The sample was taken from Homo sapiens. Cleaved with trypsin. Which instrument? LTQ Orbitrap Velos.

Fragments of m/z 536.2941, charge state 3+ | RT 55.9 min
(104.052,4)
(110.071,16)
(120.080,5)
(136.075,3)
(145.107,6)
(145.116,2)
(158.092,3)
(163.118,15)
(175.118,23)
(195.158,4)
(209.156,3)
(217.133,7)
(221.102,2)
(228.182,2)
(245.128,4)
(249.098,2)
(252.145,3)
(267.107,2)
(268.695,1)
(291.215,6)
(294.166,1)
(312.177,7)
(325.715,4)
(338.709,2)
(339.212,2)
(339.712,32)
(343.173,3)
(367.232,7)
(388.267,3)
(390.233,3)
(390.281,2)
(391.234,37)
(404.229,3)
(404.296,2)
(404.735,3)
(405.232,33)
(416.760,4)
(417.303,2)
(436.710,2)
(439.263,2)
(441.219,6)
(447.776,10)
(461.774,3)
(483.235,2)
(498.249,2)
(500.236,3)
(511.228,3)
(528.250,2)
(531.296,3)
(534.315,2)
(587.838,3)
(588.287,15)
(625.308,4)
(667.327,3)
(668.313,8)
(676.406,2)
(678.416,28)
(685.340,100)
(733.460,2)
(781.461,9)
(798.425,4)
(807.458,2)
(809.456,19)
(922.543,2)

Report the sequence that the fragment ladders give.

The 3+ precursor at m/z 536.2941 corresponds to a neutral mass of 1605.860 Da.

y series, C-terminal residue first, counted from water plus a proton (19.018):
y1 175.118: +156.100 = R
y2 312.177: +137.059 = H
y3 441.219: +129.042 = E
y4 588.287: +147.068 = F
y5 685.340: +97.053 = P
y6 798.425: +113.085 = L/I
Beyond the last y ion, up to the whole peptide (MH+): 808.44 = a stretch of undetermined residues

b series, N-terminal end first, starting from the mass of a proton (1.007):
b1 417.303: +416.296 = K(+144.10) with the terminal +144.10
b3 678.416: +261.113 = a gap consistent with F + N
b4 809.456: +131.040 = M
b5 922.543: +113.087 = L/I

Together the steps give (+144.10)-K(+144.10)[261.113 Da]MLPFEHR, with each open stretch written as its mass. L stands for leucine or isoleucine, which have the same mass.

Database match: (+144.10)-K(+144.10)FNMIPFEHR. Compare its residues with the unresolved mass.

261.113 = FN (calculated 261.111)
The whole peptide comes to 1605.869 Da, against 1605.860 measured.

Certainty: firm, 99%
Fragment ions: {"104.052": "imm M", "110.071": "imm H", "120.080": "imm F", "145.107": "whole tag", "158.092": "y1-NH3", "175.118": "y1", "209.156": "b1 2+", "217.133": "internal MI-CO", "245.128": "internal MI", "249.098": "internal EH-H2O", "267.107": "internal EH", "294.166": "y2-H2O", "312.177": "y2", "339.712": "b3 2+", "343.173": "y5 2+", "405.232": "b4 2+", "417.303": "b1", "441.219": "y3", "461.774": "b5 2+", "511.228": "internal PFEH", "588.287": "y4", "667.327": "y5-H2O", "668.313": "y5-NH3", "678.416": "b3", "685.340": "y5", "781.461": "a4", "798.425": "y6", "809.456": "b4", "922.543": "b5"}